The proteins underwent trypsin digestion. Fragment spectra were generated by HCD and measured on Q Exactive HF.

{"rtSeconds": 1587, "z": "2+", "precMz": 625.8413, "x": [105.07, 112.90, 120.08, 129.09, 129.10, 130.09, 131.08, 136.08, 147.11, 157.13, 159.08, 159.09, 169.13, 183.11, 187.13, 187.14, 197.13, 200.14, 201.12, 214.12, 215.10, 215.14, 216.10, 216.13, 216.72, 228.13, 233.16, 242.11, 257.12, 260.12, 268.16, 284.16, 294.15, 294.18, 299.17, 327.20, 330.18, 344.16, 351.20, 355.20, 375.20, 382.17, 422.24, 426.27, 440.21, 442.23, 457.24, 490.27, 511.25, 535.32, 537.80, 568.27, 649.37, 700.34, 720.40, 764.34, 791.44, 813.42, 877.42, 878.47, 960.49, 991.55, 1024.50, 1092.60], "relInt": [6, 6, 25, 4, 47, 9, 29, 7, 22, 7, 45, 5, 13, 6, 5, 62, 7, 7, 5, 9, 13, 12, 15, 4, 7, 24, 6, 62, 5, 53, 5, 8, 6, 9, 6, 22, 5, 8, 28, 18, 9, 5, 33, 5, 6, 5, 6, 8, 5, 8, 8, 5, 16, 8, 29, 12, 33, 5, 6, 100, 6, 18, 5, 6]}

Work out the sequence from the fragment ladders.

The neutral mass calculated from the precursor m/z 625.8413 and charge 2+ is 1249.668 Da.

We read the y series from the C-terminus, starting from water plus a proton (19.018):
y1 147.11: +128.09 = K
y2 294.18: +147.07 = F
y3 351.20: +57.02 = G
y4 422.24: +71.04 = A
y5 535.32: +113.08 = L/I
y6 649.37: +114.05 = N
y7 720.40: +71.03 = A
y8 791.44: +71.04 = A
y9 878.47: +87.03 = S
y10 991.55: +113.08 = L/I
y11 1092.60: +101.05 = T
What is left from the last y ion to MH+: 158.08 = tentatively A + S, or G + T, order unknown

In the b series, reading runs from the N-terminus and begins at a proton (1.007):
b2 159.08: +158.07 = tentatively A + S, or G + T, order unknown
b3 260.12: +101.04 = T

What the steps support is <gap 158.07>TLSAANLAGFK; they leave the rest open. L is written for L/I.

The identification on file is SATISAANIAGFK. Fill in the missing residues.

SA accounts for the 158.07 gap (calc. 158.069).
Calculated mass 1249.667 Da; observed 1249.668 Da.

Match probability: 99%
Matched peaks: 878.47 -> y9, 242.11 -> b3-H2O, 187.14 -> internal-TI-CO, 260.12 -> b3, 129.10 -> y1-H2O, 159.08 -> b2, 791.44 -> y8, 422.24 -> y4, 131.08 -> a2, 720.40 -> y7, 351.20 -> y3, 120.08 -> F immonium, 228.13 -> internal-NI, 147.11 -> y1, 355.20 -> b4-H2O, 991.55 -> y10, 649.37 -> y6, 215.14 -> internal-TI, 130.09 -> y1-NH3, 294.18 -> y2, 344.16 -> internal-SAAN, 535.32 -> y5, 537.80 -> y11-H2O++, 197.13 -> internal-TI-H2O, 200.14 -> internal-NI-CO, 1092.60 -> y11, 183.11 -> internal-IS-H2O, 299.17 -> internal-ANI, 442.23 -> b5-H2O, 201.12 -> internal-IS, 257.12 -> internal-AAN